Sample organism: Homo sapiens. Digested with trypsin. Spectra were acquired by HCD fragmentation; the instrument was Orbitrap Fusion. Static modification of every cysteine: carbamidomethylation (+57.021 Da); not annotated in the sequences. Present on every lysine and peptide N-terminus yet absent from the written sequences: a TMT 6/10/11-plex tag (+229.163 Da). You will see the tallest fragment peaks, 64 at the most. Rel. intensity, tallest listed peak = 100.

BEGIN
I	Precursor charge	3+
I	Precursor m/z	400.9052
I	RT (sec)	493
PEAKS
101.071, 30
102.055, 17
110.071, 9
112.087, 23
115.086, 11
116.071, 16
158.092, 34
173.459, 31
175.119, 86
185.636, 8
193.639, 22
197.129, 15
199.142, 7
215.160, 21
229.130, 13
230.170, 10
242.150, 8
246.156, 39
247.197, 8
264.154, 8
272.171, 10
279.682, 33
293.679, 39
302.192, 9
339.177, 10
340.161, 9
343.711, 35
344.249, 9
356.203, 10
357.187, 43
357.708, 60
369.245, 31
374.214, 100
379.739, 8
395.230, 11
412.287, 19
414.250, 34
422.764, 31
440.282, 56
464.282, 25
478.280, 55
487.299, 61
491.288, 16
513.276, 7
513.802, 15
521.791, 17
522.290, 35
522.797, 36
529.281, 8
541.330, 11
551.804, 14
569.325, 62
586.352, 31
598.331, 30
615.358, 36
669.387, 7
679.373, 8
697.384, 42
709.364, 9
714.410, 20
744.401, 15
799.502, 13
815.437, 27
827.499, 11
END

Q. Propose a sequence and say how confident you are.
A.
* RAEQIQAR, near certain

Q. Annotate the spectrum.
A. 374.21 (y_3), 175.12 (y_1), 569.33 (b_3-NH3), 487.30 (y_4), 357.71 (b_4++), 440.28 (b_2-NH3), 478.28 (b_6++), 357.19 (y_3-NH3), 697.38 (b_4-NH3), 293.68 (b_3++), 246.16 (y_2), 615.36 (y_5), 414.25 (b_5++), 158.09 (y_1-NH3), 586.35 (b_3), 598.33 (y_5-NH3), 101.07 (immonium Q), 815.44 (y_7), 112.09 (immonium R-NH3), 193.64 (b_1++), 714.41 (b_4), 102.06 (immonium E), 744.40 (y_6), 513.80 (b_7++), 229.13 (y_2-NH3), 799.50 (a_5), 827.50 (b_5), 395.23 (parent-NH3+++), 356.20 (y_3-H2O), 230.17 (cleaved tag), 242.15 (QI internal)

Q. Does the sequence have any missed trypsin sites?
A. missed=1; after R1.

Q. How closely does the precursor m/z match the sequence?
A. m/z (calc) = 400.9052; error = 0.0 ppm.